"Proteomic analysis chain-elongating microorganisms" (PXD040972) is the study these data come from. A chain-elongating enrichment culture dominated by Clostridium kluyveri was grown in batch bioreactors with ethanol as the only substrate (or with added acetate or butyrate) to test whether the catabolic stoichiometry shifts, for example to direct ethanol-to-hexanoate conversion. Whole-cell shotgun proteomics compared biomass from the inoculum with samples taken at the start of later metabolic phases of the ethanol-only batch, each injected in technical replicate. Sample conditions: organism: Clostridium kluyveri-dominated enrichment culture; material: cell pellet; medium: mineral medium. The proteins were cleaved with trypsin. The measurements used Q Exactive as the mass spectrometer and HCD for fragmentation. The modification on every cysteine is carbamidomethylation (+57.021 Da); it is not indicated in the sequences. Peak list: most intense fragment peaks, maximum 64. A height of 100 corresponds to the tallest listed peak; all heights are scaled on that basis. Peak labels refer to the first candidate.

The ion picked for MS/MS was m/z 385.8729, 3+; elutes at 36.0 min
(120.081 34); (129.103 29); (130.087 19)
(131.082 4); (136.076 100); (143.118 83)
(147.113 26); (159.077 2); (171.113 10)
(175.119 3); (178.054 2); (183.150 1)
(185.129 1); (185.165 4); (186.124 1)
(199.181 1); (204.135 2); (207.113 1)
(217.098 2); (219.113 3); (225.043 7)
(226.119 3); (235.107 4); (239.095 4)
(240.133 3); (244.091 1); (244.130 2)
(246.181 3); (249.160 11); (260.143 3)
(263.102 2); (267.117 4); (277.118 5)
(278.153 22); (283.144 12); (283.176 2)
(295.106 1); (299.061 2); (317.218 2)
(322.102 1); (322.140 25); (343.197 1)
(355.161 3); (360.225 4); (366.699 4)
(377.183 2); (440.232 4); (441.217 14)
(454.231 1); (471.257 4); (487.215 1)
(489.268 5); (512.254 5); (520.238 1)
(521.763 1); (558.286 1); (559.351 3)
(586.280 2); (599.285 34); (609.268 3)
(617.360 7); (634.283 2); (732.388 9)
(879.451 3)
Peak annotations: 120.081 -> Imm-F; 129.103 -> y1-H2O+; 130.087 -> y1-NH3+; 136.076 -> Imm-Y; 147.113 -> y1+; 235.107 -> FD-CO internal; 244.091 -> EN internal; 244.130 -> DK internal; 246.181 -> y2+; 249.160 -> a2+; 263.102 -> FD internal; 343.197 -> y3-NH3+; 360.225 -> y3+; 366.699 -> y6++; 440.232 -> y7++; 471.257 -> y4-H2O+; 487.215 -> DKEN internal; 489.268 -> y4+; 520.238 -> FDKE internal; 521.763 -> y8++; 617.360 -> y5+; 732.388 -> y6+; 879.451 -> y7+
Possible sequences:
1. LYFDKENVK (confidence 99%)
Mods: none
Elemental formula: C54H82N12O16
Monoisotopic mass: 1154.5972 Da
Mass error: -0.3 ppm
Bonds covered: 8 of 8